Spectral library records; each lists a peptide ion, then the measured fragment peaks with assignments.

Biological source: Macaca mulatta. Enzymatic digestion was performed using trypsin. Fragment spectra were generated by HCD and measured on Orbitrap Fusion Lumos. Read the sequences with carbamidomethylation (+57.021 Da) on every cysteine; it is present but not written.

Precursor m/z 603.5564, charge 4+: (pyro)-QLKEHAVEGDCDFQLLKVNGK
178.2088 : 877
178.2271 : 249
197.1280 : 178 "a2"
204.1344 : 251 "y2"
296.1664 : 260
310.1642 : 796 "b5^2"
318.1772 : 369 "y3"
331.6857 : 187
345.6833 : 665 "b6^2"
381.2203 : 384
395.2173 : 276 "b7^2"
417.2469 : 439 "y4"
459.7381 : 232 "b8^2"
529.2665 : 289
529.5964 : 380
545.3428 : 534 "y5"
545.7619 : 219 "b10^2"
581.3303 : 169 "y10^2"
599.0563 : 157 "prec-18^4"
599.3059 : 183 "prec-17^4"
599.5536 : 221 "prec-17^4 isotope"
619.3218 : 688 "b5"
658.4268 : 725 "y6"
661.3495 : 209 "y11^2"
683.2932 : 999 "b12^2"
690.3577 : 710 "b6"
747.3766 : 600 "y13^2"
761.4043 : 223
761.8956 : 244
771.5111 : 629 "y7"
790.4249 : 238
793.3937 : 314
793.8879 : 348
802.8878 : 288 "y14-18^2"
811.8965 : 735 "y14^2"
820.8546 : 163 "b14^2"
861.4313 : 204 "y15^2"
882.5365 : 156 "y8-17"
899.5715 : 201 "y8"
918.4655 : 151 "b8"
Assignment confidence: 99%

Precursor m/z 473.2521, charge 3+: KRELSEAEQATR
129.1022 : 230
147.1130 : 99
158.0928 : 112 "y1-17"
175.1187 : 243 "y1"
178.2158 : 532
180.4904 : 87
199.1090 : 128
201.0867 : 196 "int EA"
216.1339 : 138
217.0811 : 114 "int SE"
229.1319 : 163 "y4-18^2"
276.1670 : 298 "y2"
293.6876 : 125
302.8622 : 112
324.2952 : 97
332.9316 : 95
347.2047 : 663 "y3"
358.2068 : 145
363.2028 : 202 "b6-18^2"
363.6956 : 156 "b6-17^2"
372.2058 : 208 "b6^2"
393.7266 : 275
407.7258 : 196 "b7^2"
420.2227 : 195
458.2400 : 300 "y4-17"
461.5750 : 105
464.2475 : 130
467.5833 : 243
475.2638 : 999 "y4"
586.2962 : 222 "y5-18"
587.2817 : 112 "y5-17"
596.3500 : 193 "b5-18"
604.3066 : 664 "y5"
665.9855 : 111
675.3454 : 451 "y6"
726.3859 : 193 "b6-17"
743.4073 : 331 "b6"
759.4402 : 218
814.4406 : 306 "b7"
943.4973 : 139
Assignment confidence: 99%

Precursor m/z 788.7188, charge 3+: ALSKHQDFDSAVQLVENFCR
157.1336 : 247 "a2"
175.1187 : 124 "y1"
178.2131 : 362
185.1281 : 131 "b2"
228.1340 : 89 "int VQ"
335.1503 : 96 "y2"
341.2205 : 70 "int VQL"
482.2191 : 64 "y3"
519.3077 : 87 "b5-18"
521.7530 : 113 "b9^2"
524.2558 : 79 "y8-18^2"
524.7565 : 110
556.2643 : 78 "b10-18^2"
565.2704 : 105 "b10^2"
586.7860 : 68
587.2844 : 71
591.7812 : 212 "b11-18^2"
596.2632 : 352 "y4"
600.7873 : 330 "b11^2"
636.3267 : 93
650.3198 : 157 "b12^2"
687.3514 : 77
714.3467 : 200 "b13^2"
725.3051 : 677 "y5"
771.3873 : 78
824.3743 : 999 "y6"
920.4327 : 71 "y7-17"
937.4575 : 876 "y7"
998.4379 : 92
1016.4468 : 168
1042.4961 : 120 "b9"
1047.5134 : 66 "y8-18"
1048.4917 : 270 "y8-17"
1065.5151 : 730 "y8"
1115.4993 : 71
1164.5825 : 197 "y9"
1165.5676 : 125
1182.5519 : 105 "b11-18"
1200.5659 : 274 "b11"
1299.6328 : 267 "b12"
Assignment confidence: 99%